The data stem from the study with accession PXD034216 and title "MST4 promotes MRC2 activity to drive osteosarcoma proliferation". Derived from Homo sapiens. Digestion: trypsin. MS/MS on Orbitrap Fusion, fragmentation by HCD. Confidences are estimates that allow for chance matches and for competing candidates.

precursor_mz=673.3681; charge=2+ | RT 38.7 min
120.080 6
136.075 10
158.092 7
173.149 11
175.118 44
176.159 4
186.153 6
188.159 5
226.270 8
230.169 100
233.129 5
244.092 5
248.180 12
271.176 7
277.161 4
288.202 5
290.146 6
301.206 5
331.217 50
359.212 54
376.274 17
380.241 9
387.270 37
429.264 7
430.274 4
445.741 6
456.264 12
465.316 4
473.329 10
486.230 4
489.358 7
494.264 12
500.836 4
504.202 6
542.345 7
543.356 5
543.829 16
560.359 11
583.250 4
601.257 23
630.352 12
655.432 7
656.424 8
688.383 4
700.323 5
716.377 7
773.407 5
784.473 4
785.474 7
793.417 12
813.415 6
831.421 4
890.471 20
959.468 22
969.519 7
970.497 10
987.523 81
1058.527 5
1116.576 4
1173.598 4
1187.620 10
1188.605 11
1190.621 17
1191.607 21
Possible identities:
#1 [+229.1629]-EPPYGADVLR - 0.99
Chemical formula: C58[13C]4H97N14[15N]O18
Mass error: -1.8 ppm
Matched intensity: 66%
Source protein: Isoleucine--tRNA ligase, mitochondrial (IARS2, Q9NSE4)
Protein's organism: Homo sapiens
Precursor neutral mass: 1344.722 Da
Interpreted peaks: y1 +R = 175.12, y2 +L = 288.20, y3 +V = 387.27, y6 +GAD = 630.35, y7 +Y = 793.42, y8 +P = 890.47, y8 2+ = 445.74, y9 +P = 987.52, y9 2+ = 494.26, b1 +[+229.1629]-E = 359.21, b2 +P = 456.26, b4 +PY = 716.38, b5 +G = 773.41, b7 +AD = 959.47, b8 +V = 1058.53, y1-NH3 = 158.09, y2-NH3 = 271.18, y9-H2O = 969.52, y9-NH3 = 970.50, a1 = 331.22, a4 = 688.38, int(GAD) = 244.09, int(PPYGA) = 486.23, int(PPYGAD) = 601.26, imm Y = 136.08, tag ion = 230.17